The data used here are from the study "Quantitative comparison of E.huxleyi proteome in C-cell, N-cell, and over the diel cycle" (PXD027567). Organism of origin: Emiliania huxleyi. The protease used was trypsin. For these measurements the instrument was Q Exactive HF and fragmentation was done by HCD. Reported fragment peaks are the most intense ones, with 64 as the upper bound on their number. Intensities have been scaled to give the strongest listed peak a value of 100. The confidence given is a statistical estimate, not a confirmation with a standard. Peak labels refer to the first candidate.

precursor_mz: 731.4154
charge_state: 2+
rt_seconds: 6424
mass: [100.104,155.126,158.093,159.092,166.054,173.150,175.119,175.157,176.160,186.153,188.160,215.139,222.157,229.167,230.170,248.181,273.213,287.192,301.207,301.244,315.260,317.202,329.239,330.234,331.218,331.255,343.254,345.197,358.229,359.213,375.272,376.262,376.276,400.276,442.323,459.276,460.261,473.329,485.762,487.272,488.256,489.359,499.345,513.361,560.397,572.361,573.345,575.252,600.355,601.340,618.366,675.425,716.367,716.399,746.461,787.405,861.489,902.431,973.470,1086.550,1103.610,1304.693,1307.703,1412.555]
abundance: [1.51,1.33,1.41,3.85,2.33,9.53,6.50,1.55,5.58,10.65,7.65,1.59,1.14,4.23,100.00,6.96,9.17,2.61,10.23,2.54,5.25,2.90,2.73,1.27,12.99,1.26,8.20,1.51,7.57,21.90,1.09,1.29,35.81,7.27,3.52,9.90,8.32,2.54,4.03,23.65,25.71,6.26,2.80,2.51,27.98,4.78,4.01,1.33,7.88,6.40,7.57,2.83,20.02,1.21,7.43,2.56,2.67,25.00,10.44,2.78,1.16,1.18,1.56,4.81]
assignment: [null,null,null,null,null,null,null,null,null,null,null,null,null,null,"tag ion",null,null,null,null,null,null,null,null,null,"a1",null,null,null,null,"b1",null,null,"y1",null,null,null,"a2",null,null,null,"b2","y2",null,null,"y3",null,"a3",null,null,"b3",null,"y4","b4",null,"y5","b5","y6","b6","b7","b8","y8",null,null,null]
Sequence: (+229.16)-EELDADAIK(+229.16) [99%]
Mods: a TMT 6/10/11-plex tag on the N-terminus and a TMT 6/10/11-plex tag on K9
Chemical formula: C58[13C]8H110N12[15N]2O22
Precursor error: +2.3 ppm
Bond coverage: 8 of 8
Precursor neutral mass: 1460.816 Da
Cleavage: one end was not made by the enzyme
Order taken from the database: none